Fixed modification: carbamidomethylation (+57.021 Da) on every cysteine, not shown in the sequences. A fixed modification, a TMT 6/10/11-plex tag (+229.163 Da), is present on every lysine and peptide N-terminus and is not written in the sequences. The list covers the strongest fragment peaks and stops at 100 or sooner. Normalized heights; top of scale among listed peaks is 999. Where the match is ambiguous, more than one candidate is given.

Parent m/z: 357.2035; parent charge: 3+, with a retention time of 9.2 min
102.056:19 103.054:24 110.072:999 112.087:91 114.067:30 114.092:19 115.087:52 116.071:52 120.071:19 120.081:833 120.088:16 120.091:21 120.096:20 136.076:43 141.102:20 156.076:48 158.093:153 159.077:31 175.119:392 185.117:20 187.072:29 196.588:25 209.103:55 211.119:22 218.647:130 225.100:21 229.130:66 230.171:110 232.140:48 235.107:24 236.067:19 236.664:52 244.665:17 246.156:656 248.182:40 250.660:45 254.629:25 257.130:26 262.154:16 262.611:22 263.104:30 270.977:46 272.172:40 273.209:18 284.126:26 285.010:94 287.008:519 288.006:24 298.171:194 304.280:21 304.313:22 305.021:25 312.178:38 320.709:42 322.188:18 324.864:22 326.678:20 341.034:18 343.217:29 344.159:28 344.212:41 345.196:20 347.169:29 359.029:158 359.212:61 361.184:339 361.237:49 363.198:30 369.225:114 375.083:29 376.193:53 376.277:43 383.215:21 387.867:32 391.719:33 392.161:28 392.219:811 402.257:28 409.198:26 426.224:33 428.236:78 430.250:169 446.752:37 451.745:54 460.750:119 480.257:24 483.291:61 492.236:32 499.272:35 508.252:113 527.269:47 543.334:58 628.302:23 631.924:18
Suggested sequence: EALTNHR
Conf.: 0.95
Mods: only the fixed ones
Calculated mass: 1068.5879 Da
Explained intensity: 26%
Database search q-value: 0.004
Observed mass: 1068.589 Da
Fragment annotation: 175.119 -> y1 | 312.178 -> y2 | 426.224 -> y3 | 527.269 -> y4 | 359.212 -> b1 | 430.250 -> b2 | 543.334 -> b3 | 158.093 -> y1-NH3 | 409.198 -> y3-NH3 | 402.257 -> a2 | 102.056 -> E immonium | 110.072 -> H immonium | 112.087 -> R-NH3 immonium | 230.171 -> cleaved tag

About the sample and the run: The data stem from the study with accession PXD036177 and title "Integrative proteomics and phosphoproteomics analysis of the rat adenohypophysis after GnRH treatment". Sample from Rattus norvegicus. Recorded for this sample: material: adenohypophysis; multiplexed conditions: negative control and GnRH (gonadorelin) treated. Digestion of the proteins employed trypsin. The measurements used Q Exactive HF as the mass spectrometer and HCD for fragmentation.